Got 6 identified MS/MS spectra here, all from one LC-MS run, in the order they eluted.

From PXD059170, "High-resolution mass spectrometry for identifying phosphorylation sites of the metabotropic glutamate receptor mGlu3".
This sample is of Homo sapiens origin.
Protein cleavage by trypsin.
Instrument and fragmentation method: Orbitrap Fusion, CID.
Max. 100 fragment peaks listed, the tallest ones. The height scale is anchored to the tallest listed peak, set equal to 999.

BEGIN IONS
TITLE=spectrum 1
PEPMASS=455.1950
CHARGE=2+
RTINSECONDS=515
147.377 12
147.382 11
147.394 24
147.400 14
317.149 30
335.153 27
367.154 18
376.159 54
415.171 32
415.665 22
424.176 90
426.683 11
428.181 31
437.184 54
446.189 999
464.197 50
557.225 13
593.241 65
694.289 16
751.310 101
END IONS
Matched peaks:
b4: 317.15
y3: 335.15
y7-H2O²⁺: 367.15
y7²⁺: 376.16
y8²⁺: 426.68
b5-H2O: 428.18
b5: 446.19
y4: 464.20
b6-H2O: 557.23
y5: 593.24
y6: 694.29
y7: 751.31
Putative peptide: GTGTEECGR
Assignment confidence: 99%
Formula: C33H56N12O16S | Explained intensity: 85% | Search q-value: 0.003 | From protein: Metabotropic glutamate receptor 3 (GRM3, Q14832) | Protein positions: 51-59 | Order not shown by the fragments: C7-R9

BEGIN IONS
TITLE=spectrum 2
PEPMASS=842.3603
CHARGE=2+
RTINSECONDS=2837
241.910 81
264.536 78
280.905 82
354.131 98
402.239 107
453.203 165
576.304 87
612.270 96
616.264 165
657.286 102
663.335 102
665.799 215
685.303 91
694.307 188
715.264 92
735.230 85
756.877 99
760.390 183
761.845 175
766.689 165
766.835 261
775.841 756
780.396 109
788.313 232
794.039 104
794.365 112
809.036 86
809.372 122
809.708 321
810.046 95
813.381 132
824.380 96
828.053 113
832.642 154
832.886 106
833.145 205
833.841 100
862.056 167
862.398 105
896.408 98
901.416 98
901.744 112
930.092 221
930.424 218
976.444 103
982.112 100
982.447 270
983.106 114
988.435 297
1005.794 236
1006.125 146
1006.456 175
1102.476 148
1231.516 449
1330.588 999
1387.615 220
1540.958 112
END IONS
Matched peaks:
y3: 354.13
y4: 453.20
b10²⁺: 616.26
b11-NH3²⁺: 657.29
b11²⁺: 665.80
b12-H2O²⁺: 685.30
b12²⁺: 694.31
b13-H2O²⁺: 766.84
b13²⁺: 775.84
b6: 788.31
y7: 809.37
prec-NH3²⁺: 833.84
y8: 896.41
b8: 988.44
b9: 1102.48
b10: 1231.52
b11: 1330.59
b12: 1387.62
Putative peptide: REDEEESLNEVGYD
Assignment confidence: 99%
Formula: C68H102N18O32 | Explained intensity: 47% | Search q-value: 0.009 | From protein: Transitional endoplasmic reticulum ATPase (VCP, P55072) | Protein positions: 191-204 | Order not shown by the fragments: R1-E6

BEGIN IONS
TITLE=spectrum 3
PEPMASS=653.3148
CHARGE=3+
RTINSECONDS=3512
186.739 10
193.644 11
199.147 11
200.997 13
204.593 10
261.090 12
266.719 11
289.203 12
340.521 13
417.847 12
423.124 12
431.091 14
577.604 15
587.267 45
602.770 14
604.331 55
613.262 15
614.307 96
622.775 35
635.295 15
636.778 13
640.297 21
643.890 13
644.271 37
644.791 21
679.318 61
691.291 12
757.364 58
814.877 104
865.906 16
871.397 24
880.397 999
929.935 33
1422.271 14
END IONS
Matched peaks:
b2: 199.15
y15³⁺: 587.27
y10²⁺: 622.78
y11²⁺: 679.32
y13²⁺: 757.36
y14²⁺: 814.88
y15-H2O²⁺: 871.40
y15²⁺: 880.40
y16²⁺: 929.94
Putative peptide: VVMDGVISDHECQELQR
Assignment confidence: 90%
Formula: C80H132N24O29S2 | Explained intensity: 74% | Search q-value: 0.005 | From protein: Prolyl 3-hydroxylase 1 (P3H1, Q32P28) | Protein positions: 472-488 | Order not shown by the fragments: G5-V6, S8-R17

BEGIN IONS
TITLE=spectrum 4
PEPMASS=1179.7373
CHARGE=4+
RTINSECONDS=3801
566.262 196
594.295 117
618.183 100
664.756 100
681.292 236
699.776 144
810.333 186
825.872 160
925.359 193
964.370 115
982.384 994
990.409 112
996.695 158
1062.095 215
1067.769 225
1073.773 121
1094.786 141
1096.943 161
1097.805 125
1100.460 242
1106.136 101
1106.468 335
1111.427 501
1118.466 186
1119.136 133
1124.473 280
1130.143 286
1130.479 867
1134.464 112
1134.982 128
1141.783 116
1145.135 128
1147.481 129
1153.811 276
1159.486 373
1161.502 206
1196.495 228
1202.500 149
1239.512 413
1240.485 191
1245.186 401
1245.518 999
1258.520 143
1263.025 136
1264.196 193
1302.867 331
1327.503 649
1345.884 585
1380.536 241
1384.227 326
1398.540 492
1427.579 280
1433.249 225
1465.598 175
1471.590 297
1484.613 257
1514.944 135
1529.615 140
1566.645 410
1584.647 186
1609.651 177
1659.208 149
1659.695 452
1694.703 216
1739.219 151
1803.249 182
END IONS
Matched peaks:
y4: 566.26
y5: 681.29
y12²⁺: 699.78
y6: 810.33
y7: 925.36
y8-H2O: 964.37
y8: 982.38
b28³⁺: 1106.47
y9: 1111.43
b29³⁺: 1130.14
b29³⁺ isotope: 1130.48
b19²⁺: 1161.50
b20-NH3²⁺: 1196.50
y10: 1240.49
b32³⁺: 1245.19
b32³⁺ isotope: 1245.52
b33³⁺: 1264.20
y11: 1327.50
y12-H2O: 1380.54
y12: 1398.54
b25²⁺: 1484.61
y39³⁺: 1529.62
y14-H2O: 1566.65
y14: 1584.65
b27²⁺: 1609.65
b28²⁺: 1659.21
b28²⁺ isotope: 1659.70
b29²⁺: 1694.70
Putative peptide: KQVNYNDGSQEDRDWQDDQSDNQSDYSVASEEGDEDFDER picked at isotope +1
Assignment confidence: 85%
Formula: C190H272N56O86 | Explained intensity: 56% | From protein: Chromodomain-helicase-DNA-binding protein 4 (CHD4, Q14839) | Protein positions: 1341-1380 | Order not shown by the fragments: Q2-Q19, S20-D25, F37-R40

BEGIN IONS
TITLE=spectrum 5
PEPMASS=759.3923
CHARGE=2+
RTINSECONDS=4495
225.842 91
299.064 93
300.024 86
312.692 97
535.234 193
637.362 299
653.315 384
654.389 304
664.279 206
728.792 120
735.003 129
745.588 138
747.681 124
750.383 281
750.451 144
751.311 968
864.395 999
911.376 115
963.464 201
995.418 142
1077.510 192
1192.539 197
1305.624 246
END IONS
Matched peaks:
y4: 535.23
b6-NH3: 637.36
y11²⁺: 653.32
b6: 654.39
y5: 664.28
prec-H2O²⁺: 750.38
b7-NH3: 750.45
y6: 751.31
y7: 864.40
y8: 963.46
y9: 1077.51
y10: 1192.54
y11: 1305.62
Putative peptide: VLLDNVLSEEQCR
Assignment confidence: 99%
Formula: C63H108N18O23S | Explained intensity: 80% | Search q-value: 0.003 | From protein: Prolyl 3-hydroxylase 2 (P3H2, Q8IVL5) | Protein positions: 465-477 | Order not shown by the fragments: V1-L2, E10-R13

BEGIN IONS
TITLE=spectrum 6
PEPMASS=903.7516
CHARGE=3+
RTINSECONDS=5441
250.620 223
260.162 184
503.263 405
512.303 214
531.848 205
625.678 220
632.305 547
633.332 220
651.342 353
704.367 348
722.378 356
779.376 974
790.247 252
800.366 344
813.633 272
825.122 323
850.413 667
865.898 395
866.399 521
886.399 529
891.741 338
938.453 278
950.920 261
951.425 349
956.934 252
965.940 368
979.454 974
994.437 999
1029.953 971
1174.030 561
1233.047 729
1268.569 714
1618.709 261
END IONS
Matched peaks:
y4: 503.26
y5: 632.31
b6-H2O: 633.33
b6: 651.34
b7-H2O: 704.37
b7: 722.38
y6: 779.38
y7: 850.41
y16²⁺: 886.40
b9: 938.45
y17²⁺: 950.92
y17²⁺ isotope: 951.43
y8: 979.45
y18²⁺: 994.44
y19²⁺: 1029.95
Putative peptide: TYVSTVASEGDYGETGIEAFEQEAR
Assignment confidence: 90%
Formula: C116H173N29O46 | Explained intensity: 56% | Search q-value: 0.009 | From protein: Metabotropic glutamate receptor 3 (GRM3, Q14832) | Protein positions: 211-235 | Order not shown by the fragments: T1-V6, G10-I17, Q22-R25